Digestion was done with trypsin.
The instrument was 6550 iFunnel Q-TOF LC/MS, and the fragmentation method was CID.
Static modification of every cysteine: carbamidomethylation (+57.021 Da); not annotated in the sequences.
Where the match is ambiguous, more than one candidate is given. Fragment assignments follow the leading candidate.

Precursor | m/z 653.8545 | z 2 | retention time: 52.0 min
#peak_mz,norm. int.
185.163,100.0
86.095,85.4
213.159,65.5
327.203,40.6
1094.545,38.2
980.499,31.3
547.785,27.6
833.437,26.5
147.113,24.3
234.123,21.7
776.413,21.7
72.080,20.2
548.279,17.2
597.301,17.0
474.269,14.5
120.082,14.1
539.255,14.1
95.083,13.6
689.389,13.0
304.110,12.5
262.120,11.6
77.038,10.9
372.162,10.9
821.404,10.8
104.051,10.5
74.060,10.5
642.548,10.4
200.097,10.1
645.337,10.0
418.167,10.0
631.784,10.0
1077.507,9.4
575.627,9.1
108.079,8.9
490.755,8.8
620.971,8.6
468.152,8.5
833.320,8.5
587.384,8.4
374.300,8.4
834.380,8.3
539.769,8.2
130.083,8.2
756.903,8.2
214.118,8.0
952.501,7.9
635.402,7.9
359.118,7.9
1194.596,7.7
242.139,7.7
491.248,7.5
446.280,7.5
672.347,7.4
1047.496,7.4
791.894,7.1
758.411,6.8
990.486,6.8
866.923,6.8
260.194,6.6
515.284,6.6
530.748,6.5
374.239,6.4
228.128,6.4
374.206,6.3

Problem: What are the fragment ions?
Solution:
mz,ion
147.113,y1
260.194,y2
374.239,y3
689.389,y6
776.413,y7
833.437,y8
980.499,y9
490.755,y9++
1094.545,y10
547.785,y10++
597.301,y11++
213.159,b2
327.203,b3
474.269,b4
1047.496,b10
672.347,y6-NH3
758.411,y7-H2O
1077.507,y10-NH3
539.255,y10-NH3++
185.163,a2
645.337,precursor-NH3++
214.118,int. VN
234.123,int. NF-CO
262.120,int. NF
72.080,imm. V
74.060,imm. T
86.095,imm. L/I
120.082,imm. F

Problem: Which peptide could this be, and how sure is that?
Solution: IVNFGSDTVNLK
Chance of being right: 99%
Competing matches: none

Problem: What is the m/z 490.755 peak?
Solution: m/z: 490.755 | Ion: y9++ | Description: the last 9 residues (FGSDTVNLK), charge 2+

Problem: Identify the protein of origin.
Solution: non-reducing end alpha-L-arabinofuranosidase (L484_027934, W9SI03, Morus notabilis), residues 526 to 537.

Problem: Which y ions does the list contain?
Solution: y1, y2, y3, y6, y7, y8, y9, y10 and y11.